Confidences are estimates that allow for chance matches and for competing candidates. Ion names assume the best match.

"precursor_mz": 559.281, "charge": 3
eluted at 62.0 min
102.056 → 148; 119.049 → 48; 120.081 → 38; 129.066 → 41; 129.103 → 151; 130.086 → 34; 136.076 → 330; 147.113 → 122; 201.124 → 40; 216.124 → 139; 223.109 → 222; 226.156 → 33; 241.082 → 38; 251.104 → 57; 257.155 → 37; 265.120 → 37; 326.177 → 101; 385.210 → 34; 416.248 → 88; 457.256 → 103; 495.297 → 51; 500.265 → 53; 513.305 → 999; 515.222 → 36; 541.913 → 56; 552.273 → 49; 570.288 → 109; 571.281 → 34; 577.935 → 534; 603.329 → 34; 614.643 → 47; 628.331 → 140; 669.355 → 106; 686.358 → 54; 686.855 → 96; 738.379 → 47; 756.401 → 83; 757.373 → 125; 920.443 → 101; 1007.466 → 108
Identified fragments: 102.056: imm E, 129.103: y1-H2O, 130.086: y1-NH3, 136.076: imm Y, 147.113: y1, 201.124: y2-NH3, 223.109: int. SY-CO, 226.156: b2, 251.104: int. SY, 257.155: y5^2, 326.177: b7-H2O^2, 416.248: y4, 495.297: y5-H2O, 513.305: y5, 552.273: b6-H2O, 570.288: b6, 628.331: y6, 669.355: b7, 738.379: b8-H2O, 756.401: b8, 757.373: y7, 920.443: y8, 1007.466: y9
Best match: PKGDATVSYEDPPTAK
Assignment confidence: 99%
Modifications: none; Bonds covered: 9 of 15; Observed mass: 1674.821 Da

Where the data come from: The sample was taken from Homo sapiens. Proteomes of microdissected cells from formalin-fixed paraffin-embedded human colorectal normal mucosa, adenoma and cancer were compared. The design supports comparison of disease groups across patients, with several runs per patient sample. Recorded for this sample: material: colorectal tissue, microdissected cells (FFPE); clinical group: adenoma. Peptides were produced with trypsin as the protease. Ion dissociation was performed by HCD.